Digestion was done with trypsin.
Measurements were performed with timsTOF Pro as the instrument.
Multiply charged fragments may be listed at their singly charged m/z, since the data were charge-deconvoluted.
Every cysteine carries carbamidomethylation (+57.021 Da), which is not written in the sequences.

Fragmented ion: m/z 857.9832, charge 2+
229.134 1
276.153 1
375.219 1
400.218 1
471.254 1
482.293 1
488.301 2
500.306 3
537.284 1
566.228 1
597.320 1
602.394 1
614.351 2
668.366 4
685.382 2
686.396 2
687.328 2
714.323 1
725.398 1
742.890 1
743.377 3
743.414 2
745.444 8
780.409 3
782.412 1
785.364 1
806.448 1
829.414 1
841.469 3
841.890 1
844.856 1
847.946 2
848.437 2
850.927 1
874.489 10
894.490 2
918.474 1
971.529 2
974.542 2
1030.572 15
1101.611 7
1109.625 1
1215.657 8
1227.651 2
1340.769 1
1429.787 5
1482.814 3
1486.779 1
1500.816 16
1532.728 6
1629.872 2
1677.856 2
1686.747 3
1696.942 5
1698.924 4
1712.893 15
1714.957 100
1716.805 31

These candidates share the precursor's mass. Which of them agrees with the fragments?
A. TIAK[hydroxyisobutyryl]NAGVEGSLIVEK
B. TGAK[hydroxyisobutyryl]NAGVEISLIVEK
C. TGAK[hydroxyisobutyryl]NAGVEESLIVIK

Candidate A, TIAK[hydroxyisobutyryl]NAGVEGSLIVEK. A count of matched b and y ions gives 15 for A, 4 for B and 0 for C.

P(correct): 0.90
Explained peaks: 276.153 [y2], 375.219 [y3], 488.301 [y4], 745.444 [y7], 874.489 [y8], 1030.572 [y10], 1101.611 [y11], 1215.657 [y12], 1429.787 [y13], 1500.816 [y14], 500.306 [b4], 614.351 [b5], 685.382 [b6], 841.469 [b8], 1227.651 [b12], 1482.814 [y14-H2O], 482.293 [b4-H2O], 597.320 [b5-NH3], 668.366 [b6-NH3], 1714.957 [parent], 400.218 [int AK[hydroxyisobutyryl]N], 471.254 [int AK[hydroxyisobutyryl]NA]